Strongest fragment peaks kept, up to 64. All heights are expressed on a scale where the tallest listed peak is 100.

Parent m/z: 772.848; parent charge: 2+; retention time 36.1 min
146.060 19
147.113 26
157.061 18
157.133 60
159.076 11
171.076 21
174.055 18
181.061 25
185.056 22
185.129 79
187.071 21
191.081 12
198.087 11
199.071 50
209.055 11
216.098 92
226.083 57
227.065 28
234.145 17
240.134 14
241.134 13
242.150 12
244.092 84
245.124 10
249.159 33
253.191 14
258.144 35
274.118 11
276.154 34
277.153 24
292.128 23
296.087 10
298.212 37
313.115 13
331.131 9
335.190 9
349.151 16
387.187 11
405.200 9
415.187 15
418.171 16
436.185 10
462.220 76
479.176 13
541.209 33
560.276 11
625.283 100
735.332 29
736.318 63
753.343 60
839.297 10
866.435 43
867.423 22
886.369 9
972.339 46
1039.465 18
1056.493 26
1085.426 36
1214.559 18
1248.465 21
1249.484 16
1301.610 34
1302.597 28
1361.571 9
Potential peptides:
1. NESGTW[Trp->Kynurenin]IQYGEEK	90%
Modified residues: oxidation to kynurenine on W6; Elemental formula: C66H97N17O26; Intensity explained: 55%; Protein match: Zinc finger CCCH-type antiviral protein 1 (ZC3HAV1, Q7Z2W4); Protein positions: 613-625; Protein's organism: Homo sapiens; Neutral mass: 1543.681 Da
Annotation:
y1: 147.113
y2: 276.154
y3: 405.200
y4: 462.220
y5: 625.283
y6: 753.343
y7: 866.435
y8: 1056.493
y10: 1214.559
y11: 1301.610
b2: 244.092
b3: 331.131
y2-H2O: 258.144
y3-H2O: 387.187
y6-H2O: 735.332
y6-NH3: 736.318
y8-NH3: 1039.465
b2-H2O: 226.083
b2-NH3: 227.065
b3-H2O: 313.115
a2: 216.098
internal GT: 159.076
internal GE: 187.071
internal IQ: 242.150
internal TW[Trp->Kynurenin]-H2O: 274.118
internal TW[Trp->Kynurenin]: 292.128
internal GTW[Trp->Kynurenin]: 349.151
internal SGTW[Trp->Kynurenin]: 436.185
internal YGEE: 479.176

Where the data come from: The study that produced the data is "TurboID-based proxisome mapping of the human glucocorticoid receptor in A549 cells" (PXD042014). Biological source: Homo sapiens. Conditions of this sample: strain: A549; material: cells; extract: streptavidin pull-down of biotinylated proteins. Proteins were cut into peptides with trypsin. The instrument in this experiment was Q Exactive HF; ions were fragmented by HCD.